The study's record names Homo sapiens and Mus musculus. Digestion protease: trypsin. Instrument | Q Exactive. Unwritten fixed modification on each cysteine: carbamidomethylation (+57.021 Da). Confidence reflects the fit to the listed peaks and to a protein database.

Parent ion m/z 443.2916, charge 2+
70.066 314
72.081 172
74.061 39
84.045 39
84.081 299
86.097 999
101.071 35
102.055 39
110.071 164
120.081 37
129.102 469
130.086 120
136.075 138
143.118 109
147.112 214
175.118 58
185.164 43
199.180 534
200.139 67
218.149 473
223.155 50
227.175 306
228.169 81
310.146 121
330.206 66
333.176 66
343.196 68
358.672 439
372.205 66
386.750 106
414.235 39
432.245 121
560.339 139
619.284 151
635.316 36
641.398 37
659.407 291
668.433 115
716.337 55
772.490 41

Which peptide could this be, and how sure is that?
LLVKVDAK, near certain

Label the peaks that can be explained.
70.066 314 unknown
72.081 172 Imm-V
74.061 39 unknown
84.045 39 unknown
84.081 299 Imm-K-NH3
86.097 999 Imm-L/I
101.071 35 unknown
102.055 39 unknown
110.071 164 unknown
120.081 37 unknown
129.102 469 y1-H2O
130.086 120 y1-NH3
136.075 138 unknown
143.118 109 unknown
147.112 214 y1
175.118 58 unknown
185.164 43 unknown
199.180 534 a2
200.139 67 y2-H2O
218.149 473 y2
223.155 50 unknown
227.175 306 b2
228.169 81 int VK
310.146 121 unknown
330.206 66 y6²⁺
333.176 66 y3
343.196 68 int KVD
358.672 439 unknown
372.205 66 unknown
386.750 106 y7²⁺
414.235 39 y4-H2O
432.245 121 y4
560.339 139 y5
619.284 151 unknown
635.316 36 unknown
641.398 37 y6-H2O
659.407 291 y6
668.433 115 b6
716.337 55 unknown
772.490 41 y7

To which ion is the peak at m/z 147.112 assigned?
The peak at m/z 147.112 is assigned to y1, which represents the last residue (K), charge 1+.

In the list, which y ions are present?
y1, y2, y3, y4, y5, y6 and y7.

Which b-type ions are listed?
b2 and b6.

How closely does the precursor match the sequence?
Referenced to the computed m/z of 443.2920, the error is -1.0 ppm.